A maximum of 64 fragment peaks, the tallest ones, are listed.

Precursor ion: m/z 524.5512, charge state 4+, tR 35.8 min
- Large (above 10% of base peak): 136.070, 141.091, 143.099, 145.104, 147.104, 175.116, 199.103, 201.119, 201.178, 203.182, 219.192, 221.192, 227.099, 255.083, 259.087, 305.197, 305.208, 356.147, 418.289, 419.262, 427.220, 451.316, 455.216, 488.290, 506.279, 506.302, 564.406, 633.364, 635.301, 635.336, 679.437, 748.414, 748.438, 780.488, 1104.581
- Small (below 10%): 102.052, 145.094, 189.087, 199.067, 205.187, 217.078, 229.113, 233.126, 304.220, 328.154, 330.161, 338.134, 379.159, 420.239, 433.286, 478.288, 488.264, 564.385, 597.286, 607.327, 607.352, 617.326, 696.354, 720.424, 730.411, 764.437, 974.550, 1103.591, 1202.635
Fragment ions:
451.316: y1
564.406: y2
679.437: y3
780.488: y4
419.262: b1
506.279: b2
635.336: b3
748.414: b4
1202.635: b8
488.290: b2-H2O
617.326: b3-H2O
730.411: b4-H2O
478.288: a2
607.327: a3
720.424: a4
356.147: PEE internal
427.220: SELP internal
455.216: PEEV internal
Peptide: [iTRAQ8plex]-NSELPEEVITDLK[iTRAQ8plex]
Confidence in the match: 99%
PTMs: an iTRAQ 8-plex tag on the N-terminus and an iTRAQ 8-plex tag on K13 | Formula: C78[13C]14H155N21[15N]2O31 | Calculated mass: 2094.1670 Da | Explained intensity: 47% | Neutral mass: 2094.176 Da

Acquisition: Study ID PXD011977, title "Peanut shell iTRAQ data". This one is from Arachis hypogaea. Conditions of this sample: run type: fraction series; material: shell; extract: high-pH reversed-phase peptide fraction; itraq channels: mixed treatment conditions. The peptides result from digestion with trypsin. The instrument in this experiment was TripleTOF 5600.